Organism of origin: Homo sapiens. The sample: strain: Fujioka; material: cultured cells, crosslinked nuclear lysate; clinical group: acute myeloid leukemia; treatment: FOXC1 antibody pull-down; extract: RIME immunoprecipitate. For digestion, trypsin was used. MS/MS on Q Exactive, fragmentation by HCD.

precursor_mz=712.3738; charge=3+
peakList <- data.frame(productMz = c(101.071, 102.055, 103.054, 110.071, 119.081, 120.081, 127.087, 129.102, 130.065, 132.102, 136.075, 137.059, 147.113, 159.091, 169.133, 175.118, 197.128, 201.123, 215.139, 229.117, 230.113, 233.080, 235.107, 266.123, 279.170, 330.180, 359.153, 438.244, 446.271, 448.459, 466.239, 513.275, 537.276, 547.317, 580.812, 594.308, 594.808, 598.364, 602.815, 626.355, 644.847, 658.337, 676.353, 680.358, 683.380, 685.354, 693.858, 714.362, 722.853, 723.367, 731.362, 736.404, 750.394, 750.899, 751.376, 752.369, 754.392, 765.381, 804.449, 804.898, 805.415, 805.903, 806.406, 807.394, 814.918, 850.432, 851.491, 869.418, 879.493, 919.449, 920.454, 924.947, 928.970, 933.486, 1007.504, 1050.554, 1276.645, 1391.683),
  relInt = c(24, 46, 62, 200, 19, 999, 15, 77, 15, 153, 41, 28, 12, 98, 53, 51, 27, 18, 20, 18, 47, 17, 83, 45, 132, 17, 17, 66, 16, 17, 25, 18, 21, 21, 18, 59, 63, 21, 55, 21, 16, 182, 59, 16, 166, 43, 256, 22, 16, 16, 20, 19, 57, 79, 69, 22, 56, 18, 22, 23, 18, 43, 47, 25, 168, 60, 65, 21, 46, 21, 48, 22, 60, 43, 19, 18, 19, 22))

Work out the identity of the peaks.
132.102 → y1 +L
279.170 → y2 +F
215.139 → b2 +IT
466.239 → b4 +NH
751.376 → b7 +GDL
850.432 → b8 +V
1050.554 → b10 +SL
594.308 → b11^2 +H
658.337 → b12^2 +Q
693.858 → b13^2 +A
750.394 → b14^2 +L
814.918 → b15^2 +E
928.970 → b17^2 +LD
197.128 → b2-18
919.449 → b9-18
920.454 → b9-17
685.354 → b13-17^2
805.903 → b15-18^2
806.406 → b15-17^2
438.244 → a4
201.123 → SL internal
229.117 → DL internal
266.123 → HQ internal
101.071 → Imm-Q
102.055 → Imm-E
110.071 → Imm-H
120.081 → Imm-F
594.808 → b11^2+i
750.899 → b14^2+i

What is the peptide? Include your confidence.
ITNHGDLVSLHQALELDFL
Estimated probability: 0.99
Competing matches: none found

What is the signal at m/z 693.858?
The ion b13^2 accounts for m/z 693.858: the first 13 residues (ITNHGDLVSLHQA), charge 2+.

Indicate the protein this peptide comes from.
Protein phosphatase EYA3 (EYA3, Q99504), residues 555 to 573.

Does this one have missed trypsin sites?
None were missed.

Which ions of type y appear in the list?
y1 and y2.